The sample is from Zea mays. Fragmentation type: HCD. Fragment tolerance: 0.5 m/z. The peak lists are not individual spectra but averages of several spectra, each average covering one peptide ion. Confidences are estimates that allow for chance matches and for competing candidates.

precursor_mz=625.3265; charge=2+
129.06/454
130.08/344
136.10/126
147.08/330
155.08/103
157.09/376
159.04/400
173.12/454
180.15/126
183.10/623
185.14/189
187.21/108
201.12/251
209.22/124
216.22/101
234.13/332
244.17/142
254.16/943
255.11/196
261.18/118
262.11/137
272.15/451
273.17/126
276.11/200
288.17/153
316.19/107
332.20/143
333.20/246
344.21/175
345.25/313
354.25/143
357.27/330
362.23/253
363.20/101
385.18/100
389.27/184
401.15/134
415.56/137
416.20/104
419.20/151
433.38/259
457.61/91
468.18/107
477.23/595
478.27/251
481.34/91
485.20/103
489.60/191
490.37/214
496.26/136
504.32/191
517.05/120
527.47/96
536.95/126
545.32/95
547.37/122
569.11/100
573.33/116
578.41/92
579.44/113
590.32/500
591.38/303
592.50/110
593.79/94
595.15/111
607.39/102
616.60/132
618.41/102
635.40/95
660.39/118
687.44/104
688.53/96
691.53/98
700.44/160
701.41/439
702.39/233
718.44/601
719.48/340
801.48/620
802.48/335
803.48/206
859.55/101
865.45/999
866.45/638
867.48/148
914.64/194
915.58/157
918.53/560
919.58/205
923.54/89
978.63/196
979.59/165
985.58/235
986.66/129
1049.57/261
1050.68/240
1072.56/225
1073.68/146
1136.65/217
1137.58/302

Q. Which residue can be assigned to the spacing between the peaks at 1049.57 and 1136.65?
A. The observed gap, 87.08, agrees with the residue mass of serine (S), 87.03.

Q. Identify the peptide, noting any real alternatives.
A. ISAIM(ox)QLDQSK (confidence 0.99)

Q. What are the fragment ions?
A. y1 147.08; y2 234.13; y3 362.23; y4 477.23; y5 590.32; y6 718.44; y7 865.45; y7 2+ 433.38; y8 978.63; y9 1049.57; y10 1136.65; b2 201.12; b3 272.15; b4 385.18; b6 660.39; y1-H2O 129.06; y3-H2O 344.21; y5-NH3 573.33; b2-H2O 183.10; b3-H2O 254.16; a2 173.12; a3 244.17; a4 357.27; precursor-H2O 2+ 616.60; y4 M+1 478.27; y6 M+1 719.48; y7 M+1 866.45

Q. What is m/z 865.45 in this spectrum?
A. That's y7 at m/z 865.45, in other words the last 7 residues (MQLDQSK), charge 1+.

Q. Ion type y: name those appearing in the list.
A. y1, y2, y3, y4, y5, y6, y7, y8, y9 and y10.